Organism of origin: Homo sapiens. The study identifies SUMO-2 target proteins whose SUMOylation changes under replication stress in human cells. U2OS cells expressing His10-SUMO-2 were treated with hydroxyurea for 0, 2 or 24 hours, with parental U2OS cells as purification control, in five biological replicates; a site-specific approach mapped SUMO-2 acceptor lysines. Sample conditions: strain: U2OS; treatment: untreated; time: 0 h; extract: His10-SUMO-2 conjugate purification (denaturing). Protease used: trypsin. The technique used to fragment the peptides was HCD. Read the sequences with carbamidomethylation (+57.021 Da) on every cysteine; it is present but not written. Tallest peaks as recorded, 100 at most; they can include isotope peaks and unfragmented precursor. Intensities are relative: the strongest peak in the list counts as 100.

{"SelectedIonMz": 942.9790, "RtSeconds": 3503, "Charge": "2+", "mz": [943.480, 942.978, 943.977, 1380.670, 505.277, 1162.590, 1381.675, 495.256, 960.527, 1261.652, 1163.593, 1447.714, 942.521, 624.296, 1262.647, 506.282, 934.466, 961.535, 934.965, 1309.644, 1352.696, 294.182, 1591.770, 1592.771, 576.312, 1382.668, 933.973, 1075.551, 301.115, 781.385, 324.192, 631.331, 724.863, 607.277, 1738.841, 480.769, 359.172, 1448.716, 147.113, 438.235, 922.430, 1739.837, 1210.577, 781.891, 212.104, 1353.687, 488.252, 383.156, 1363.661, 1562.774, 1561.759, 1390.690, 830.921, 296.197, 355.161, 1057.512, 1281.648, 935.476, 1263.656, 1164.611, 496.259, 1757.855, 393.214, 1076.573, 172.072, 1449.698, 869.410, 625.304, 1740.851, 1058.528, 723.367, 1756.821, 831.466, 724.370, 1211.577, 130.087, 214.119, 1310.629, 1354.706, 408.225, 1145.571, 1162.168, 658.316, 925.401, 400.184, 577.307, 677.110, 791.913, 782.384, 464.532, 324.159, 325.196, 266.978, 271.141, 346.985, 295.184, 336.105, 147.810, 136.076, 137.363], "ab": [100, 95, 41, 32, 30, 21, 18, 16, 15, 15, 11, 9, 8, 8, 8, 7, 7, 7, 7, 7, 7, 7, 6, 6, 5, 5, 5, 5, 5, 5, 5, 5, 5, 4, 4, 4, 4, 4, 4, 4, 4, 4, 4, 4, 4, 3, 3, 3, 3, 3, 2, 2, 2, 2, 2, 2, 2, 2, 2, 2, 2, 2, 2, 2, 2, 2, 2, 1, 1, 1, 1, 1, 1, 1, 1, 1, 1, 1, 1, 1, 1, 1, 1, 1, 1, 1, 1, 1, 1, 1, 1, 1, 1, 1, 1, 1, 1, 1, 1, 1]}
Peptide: [Gln->pyro-Glu]-QLVNGEVSDERVAPNFK
Probability correct: 0.99
Modified residues: cyclisation to pyroglutamate on the N-terminus
Formula: C82H129N23O28
Intensity explained: 90%
Bonds covered: 14 of 16
Protein: Remodeling and spacing factor 1 (RSF1, Q96T23)
Residues: 440-456
Neutral mass: 1883.943 Da
Residues the ladder does not order: Q1-L2, E10-R11
Interpreted peaks:
precursor^2 13C	943.480
precursor^2	942.978
precursor^2 13C2	943.977
b13	1380.670
y4	505.277
y10	1162.590
b13 13C	1381.675
b5	495.256
y8	960.527
y11	1261.652
y10 13C	1163.593
y13	1447.714
b6	624.296
y11 13C	1262.647
y4 13C	506.282
precursor-17^2	934.466
y8 13C	961.535
precursor-17^2 13C	934.965
b12	1309.644
y2	294.182
b15	1591.770
b15 13C	1592.771
y5	576.312
b13 13C2	1382.668
precursor-18^2	933.973
y9	1075.551
NGE internal	301.115
y14^2	781.385
b3	324.192
y11^2	631.331
b6-17	607.277
b16	1738.841
y8^2	480.769
PNF internal	359.172
y13 13C	1448.716
y1	147.113
b4	438.235
b16 13C	1739.837
b11	1210.577
y14^2 13C	781.891
PN internal	212.104
y4-17	488.252
b13-17	1363.661
y14 13C	1562.774
y14	1561.759
y12	1390.690
y15^2	830.921
a3	296.197
a12	1281.648
y11 13C2	1263.656
b5 13C	496.259
NG internal	172.072
b6 13C	625.304
b16 13C2	1740.851
y9-17	1058.528
b7	723.367
b7 13C	724.370
b11 13C	1211.577
y1-17	130.087
VN internal	214.119
y3	408.225
y10-17	1145.571
VNGE internal	400.184
b3 13C	325.196
VNG internal	271.141
y2 13C	295.184